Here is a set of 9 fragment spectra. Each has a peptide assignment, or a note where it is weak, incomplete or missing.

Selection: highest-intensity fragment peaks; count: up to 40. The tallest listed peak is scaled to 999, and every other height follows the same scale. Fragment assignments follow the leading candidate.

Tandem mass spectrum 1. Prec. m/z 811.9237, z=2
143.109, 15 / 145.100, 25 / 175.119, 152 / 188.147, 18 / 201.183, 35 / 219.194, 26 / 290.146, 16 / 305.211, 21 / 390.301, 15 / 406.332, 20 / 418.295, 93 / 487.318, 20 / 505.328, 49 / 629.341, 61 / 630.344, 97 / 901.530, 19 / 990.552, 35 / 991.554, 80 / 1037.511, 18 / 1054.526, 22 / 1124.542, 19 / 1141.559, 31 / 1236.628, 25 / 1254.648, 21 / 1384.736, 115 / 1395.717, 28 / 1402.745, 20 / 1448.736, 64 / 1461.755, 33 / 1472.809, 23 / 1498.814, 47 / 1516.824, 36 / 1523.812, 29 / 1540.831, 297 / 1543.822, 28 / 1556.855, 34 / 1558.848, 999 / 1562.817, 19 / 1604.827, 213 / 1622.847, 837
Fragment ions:
| m/z | ion |
|---|---|
| 175.119 | y1 +R |
| 290.146 | y2 +D |
| 418.295 | b1 +[iTRAQ8plex]-L |
| 505.328 | b2 +S |
| 901.530 | b6 |
| 1448.736 | b10 |
| 1054.526 | y9-CH4SO |
| 1141.559 | y10-CH4SO |
| 487.318 | b2-H2O |
| 1384.736 | b10-CH4SO |
| 390.301 | a1 |
| 1622.847 | precursor |
| 305.211 | tag ion |
Interpretation: [iTRAQ8plex]-LSPLGEEM[Oxidation]RDR
Probability: 0.90
Molecular formula: C60[13C]7H115N20[15N]O23S; Cleavages seen: 5 of 10; Organism: Homo sapiens; Observed mass: 1621.833 Da

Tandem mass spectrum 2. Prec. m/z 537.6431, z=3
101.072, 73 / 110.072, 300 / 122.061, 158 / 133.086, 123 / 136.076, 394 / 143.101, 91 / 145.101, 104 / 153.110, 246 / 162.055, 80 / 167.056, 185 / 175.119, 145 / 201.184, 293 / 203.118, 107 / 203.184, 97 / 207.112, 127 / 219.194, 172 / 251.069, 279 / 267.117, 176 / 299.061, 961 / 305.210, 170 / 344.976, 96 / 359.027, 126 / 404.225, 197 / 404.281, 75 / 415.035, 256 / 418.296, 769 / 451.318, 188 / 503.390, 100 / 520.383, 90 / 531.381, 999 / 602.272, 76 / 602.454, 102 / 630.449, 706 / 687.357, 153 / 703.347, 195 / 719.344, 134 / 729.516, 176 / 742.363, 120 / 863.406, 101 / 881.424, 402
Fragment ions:
| m/z | ion |
|---|---|
| 175.119 | y1 +R |
| 418.296 | b1 +[iTRAQ8plex]-L |
| 531.381 | b2 +L |
| 630.449 | b3 +V |
| 503.390 | a2 |
| 602.454 | a3 |
| 101.072 | Q immonium |
| 110.072 | H immonium |
| 305.210 | tag ion |
Interpretation: [iTRAQ8plex]-LLVHQRM[Oxidation]HTR
Probability: 0.80
Observed mass: 1609.907 Da

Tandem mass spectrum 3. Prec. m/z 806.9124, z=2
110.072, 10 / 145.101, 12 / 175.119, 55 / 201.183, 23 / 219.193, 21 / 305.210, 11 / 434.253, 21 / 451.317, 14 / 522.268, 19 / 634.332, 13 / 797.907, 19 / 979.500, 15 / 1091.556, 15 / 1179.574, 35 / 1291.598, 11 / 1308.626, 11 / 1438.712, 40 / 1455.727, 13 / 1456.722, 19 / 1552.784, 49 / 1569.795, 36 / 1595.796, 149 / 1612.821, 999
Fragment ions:
| m/z | ion |
|---|---|
| 175.119 | y1 +R |
| 522.268 | y4 +FAE |
| 979.500 | y8 |
| 1179.574 | y10 +AE |
| 434.253 | b1 +[iTRAQ8plex]-E |
| 634.332 | b3 +AE |
| 1091.556 | b7 |
| 1438.712 | b10 +FAE |
| 797.907 | precursor-H2O^2 |
| 1612.821 | precursor |
| 305.210 | tag ion |
Interpretation: [iTRAQ8plex]-EAETRAEFAER
Probability: 0.90
Molecular formula: C61[13C]7H109N20[15N]O24; Cleavages seen: 4 of 10; Observed mass: 1611.810 Da

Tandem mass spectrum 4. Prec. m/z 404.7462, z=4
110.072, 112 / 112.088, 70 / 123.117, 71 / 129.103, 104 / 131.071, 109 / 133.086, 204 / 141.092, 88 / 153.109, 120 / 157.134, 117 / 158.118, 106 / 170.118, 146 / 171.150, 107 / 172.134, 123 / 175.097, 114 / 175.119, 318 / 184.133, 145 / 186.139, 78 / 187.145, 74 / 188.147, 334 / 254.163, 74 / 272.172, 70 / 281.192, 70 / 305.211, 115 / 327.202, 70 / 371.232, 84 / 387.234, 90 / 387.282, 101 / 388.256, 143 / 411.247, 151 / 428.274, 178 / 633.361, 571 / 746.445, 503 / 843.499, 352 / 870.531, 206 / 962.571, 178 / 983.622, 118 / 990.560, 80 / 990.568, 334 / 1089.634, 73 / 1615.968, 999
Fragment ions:
| m/z | ion |
|---|---|
| 175.119 | y1 +R |
| 428.274 | y3 +PR |
| 870.531 | y7 |
| 983.622 | y8 +L |
| 633.361 | b3 +[iTRAQ8plex]-RGD |
| 746.445 | b4 +L |
| 843.499 | b5 +P |
| 990.568 | b6 +F |
| 1089.634 | b7 +V |
| 411.247 | y3-NH3 |
| 962.571 | a6 |
| 1615.968 | precursor |
| 112.088 | R-NH3 immonium |
| 305.211 | tag ion |
Interpretation: [iTRAQ8plex]-RGDLPFVVPRR
Probability: 0.99
Molecular formula: C66[13C]7H122N23[15N]O17; Cleavages seen: 7 of 10; Organism: Homo sapiens; Observed mass: 1614.956 Da

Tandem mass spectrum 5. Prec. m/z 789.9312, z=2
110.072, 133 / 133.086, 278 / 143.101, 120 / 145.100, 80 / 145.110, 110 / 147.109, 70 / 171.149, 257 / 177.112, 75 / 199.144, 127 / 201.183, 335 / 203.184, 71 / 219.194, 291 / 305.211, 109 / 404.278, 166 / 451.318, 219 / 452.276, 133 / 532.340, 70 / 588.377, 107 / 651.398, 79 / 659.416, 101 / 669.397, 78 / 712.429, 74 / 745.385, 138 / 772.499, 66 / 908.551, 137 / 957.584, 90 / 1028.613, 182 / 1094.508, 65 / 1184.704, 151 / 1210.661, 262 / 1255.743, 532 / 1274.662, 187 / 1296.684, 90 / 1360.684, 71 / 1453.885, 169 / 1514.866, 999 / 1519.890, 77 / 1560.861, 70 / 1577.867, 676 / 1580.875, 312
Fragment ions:
| m/z | ion |
|---|---|
| 451.318 | y1 +K[iTRAQ8plex] |
| 651.398 | y3 +AE |
| 452.276 | b1 +[iTRAQ8plex]-F |
| 305.211 | tag ion |
Interpretation: [iTRAQ8plex]-FM[Oxidation]ETVAEK[iTRAQ8plex]
Probability: 0.90
Molecular formula: C56[13C]14H115N15[15N]2O21S; Cleavages seen: 3 of 7; Organism: Homo sapiens; Observed mass: 1577.848 Da

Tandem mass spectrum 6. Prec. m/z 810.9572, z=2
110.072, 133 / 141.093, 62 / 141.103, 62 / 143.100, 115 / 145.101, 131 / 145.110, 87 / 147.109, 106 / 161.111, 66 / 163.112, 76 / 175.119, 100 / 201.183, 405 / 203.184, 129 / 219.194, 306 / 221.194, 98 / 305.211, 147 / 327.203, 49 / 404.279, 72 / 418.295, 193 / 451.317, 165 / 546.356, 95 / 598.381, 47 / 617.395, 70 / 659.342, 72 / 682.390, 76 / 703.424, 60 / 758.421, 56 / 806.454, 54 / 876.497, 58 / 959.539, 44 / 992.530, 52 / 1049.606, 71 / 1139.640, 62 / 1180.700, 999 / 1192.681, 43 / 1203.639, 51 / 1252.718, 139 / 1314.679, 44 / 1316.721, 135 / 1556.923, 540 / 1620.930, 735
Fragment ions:
| m/z | ion |
|---|---|
| 451.317 | y1 +K[iTRAQ8plex] |
| 598.381 | y2 +F |
| 1203.639 | y8 |
| 418.295 | b1 +[iTRAQ8plex]-I |
| 546.356 | b2 +Q |
| 617.395 | b3 +A |
| 1139.640 | y8-CH4SO |
| 1620.930 | precursor |
| 305.211 | tag ion |
Interpretation: [iTRAQ8plex]-IQASTM[Oxidation]AFK[iTRAQ8plex]
Probability: 0.90
Molecular formula: C58[13C]14H121N17[15N]2O20S; Cleavages seen: 5 of 8; Organism: Homo sapiens; Observed mass: 1619.900 Da

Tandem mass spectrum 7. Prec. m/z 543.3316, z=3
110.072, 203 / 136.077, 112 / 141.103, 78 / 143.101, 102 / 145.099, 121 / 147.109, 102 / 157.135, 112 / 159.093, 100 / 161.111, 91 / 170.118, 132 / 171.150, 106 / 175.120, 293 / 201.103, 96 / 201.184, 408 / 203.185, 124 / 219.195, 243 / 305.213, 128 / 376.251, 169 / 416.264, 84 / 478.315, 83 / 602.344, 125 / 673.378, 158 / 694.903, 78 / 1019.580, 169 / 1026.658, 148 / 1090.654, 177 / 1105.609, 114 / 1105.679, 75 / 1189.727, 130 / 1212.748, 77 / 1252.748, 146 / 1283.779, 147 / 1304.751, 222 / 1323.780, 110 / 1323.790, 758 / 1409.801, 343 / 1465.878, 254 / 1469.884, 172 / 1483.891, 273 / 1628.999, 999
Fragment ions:
| m/z | ion |
|---|---|
| 175.120 | y1 +R |
| 416.264 | y4 +AVA |
| 602.344 | y5 +W |
| 673.378 | y6 +A |
| 1105.679 | y7 +K[iTRAQ8plex] |
| 1252.748 | y8 +F |
| 376.251 | b1 +[iTRAQ8plex]-A |
| 478.315 | b3^2 +FK[iTRAQ8plex] |
| 1026.658 | b4 +A |
| 1212.748 | b5 +W |
| 1283.779 | b6 +A |
| 159.093 | W immonium |
| 305.213 | tag ion |
Interpretation: [iTRAQ8plex]-AFK[iTRAQ8plex]AWAVAR
Probability: 0.95
Molecular formula: C63[13C]14H122N20[15N]2O16; Cleavages seen: 7 of 8; Organism: Homo sapiens; Observed mass: 1626.973 Da

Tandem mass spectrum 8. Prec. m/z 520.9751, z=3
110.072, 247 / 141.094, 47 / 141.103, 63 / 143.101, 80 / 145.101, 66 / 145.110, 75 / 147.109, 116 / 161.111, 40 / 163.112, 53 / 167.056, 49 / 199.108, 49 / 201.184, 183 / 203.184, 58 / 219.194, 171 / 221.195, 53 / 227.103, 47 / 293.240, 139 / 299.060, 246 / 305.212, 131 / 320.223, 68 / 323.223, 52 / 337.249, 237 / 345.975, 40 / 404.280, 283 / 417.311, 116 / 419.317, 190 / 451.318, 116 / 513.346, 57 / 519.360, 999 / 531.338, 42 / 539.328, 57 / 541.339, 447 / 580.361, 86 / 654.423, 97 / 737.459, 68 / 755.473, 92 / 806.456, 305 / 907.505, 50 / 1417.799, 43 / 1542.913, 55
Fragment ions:
| m/z | ion |
|---|---|
| 451.318 | y1 +K[iTRAQ8plex] |
| 580.361 | y2 +E |
| 806.456 | y4 +PE |
| 907.505 | y5 +T |
| 404.280 | b1 +[iTRAQ8plex]-V |
| 541.339 | b2 +H |
| 654.423 | b3 +L |
| 755.473 | b4 +T |
| 737.459 | b4-H2O |
| 513.346 | a2 |
| 110.072 | H immonium |
| 305.212 | tag ion |
Interpretation: [iTRAQ8plex]-VHLTPEEK[iTRAQ8plex]
Probability: 0.95
Molecular formula: C56[13C]14H117N17[15N]2O20; Cleavages seen: 6 of 7; Observed mass: 1559.903 Da

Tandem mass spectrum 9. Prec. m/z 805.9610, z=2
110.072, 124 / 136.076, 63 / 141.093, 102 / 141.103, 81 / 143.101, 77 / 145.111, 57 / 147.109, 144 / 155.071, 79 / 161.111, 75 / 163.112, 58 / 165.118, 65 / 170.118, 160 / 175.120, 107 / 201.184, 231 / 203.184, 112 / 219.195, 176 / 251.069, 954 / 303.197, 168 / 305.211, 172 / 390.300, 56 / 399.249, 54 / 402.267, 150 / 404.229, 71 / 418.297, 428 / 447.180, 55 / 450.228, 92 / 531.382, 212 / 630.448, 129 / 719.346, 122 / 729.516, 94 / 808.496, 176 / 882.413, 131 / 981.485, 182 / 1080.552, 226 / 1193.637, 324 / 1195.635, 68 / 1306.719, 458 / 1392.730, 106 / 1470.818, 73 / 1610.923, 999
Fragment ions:
| m/z | ion |
|---|---|
| 175.120 | y1 +R |
| 981.485 | y7 |
| 1080.552 | y8 +V |
| 1193.637 | y9 +L |
| 418.297 | b1 +[iTRAQ8plex]-L |
| 531.382 | b2 +L |
| 630.448 | b3 +V |
| 390.300 | a1 |
| 1610.923 | precursor |
| 110.072 | H immonium |
| 305.211 | tag ion |
Interpretation: [iTRAQ8plex]-LLVHQRM[Oxidation]HTR
Probability: 0.85
Molecular formula: C62[13C]7H119N24[15N]O17S; Cleavages seen: 4 of 9; Organism: Homo sapiens; Observed mass: 1609.907 Da

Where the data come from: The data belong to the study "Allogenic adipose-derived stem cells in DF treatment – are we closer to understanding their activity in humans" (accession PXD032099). The sample was taken from Homo sapiens. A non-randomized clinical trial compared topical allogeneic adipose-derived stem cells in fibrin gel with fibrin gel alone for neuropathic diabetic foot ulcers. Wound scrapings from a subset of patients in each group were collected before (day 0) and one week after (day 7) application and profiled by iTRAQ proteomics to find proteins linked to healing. enzyme=trypsin. Tandem mass spectra were obtained on Q Exactive. Where isotope peaks gave a fragment's charge, it was converted to its singly charged m/z.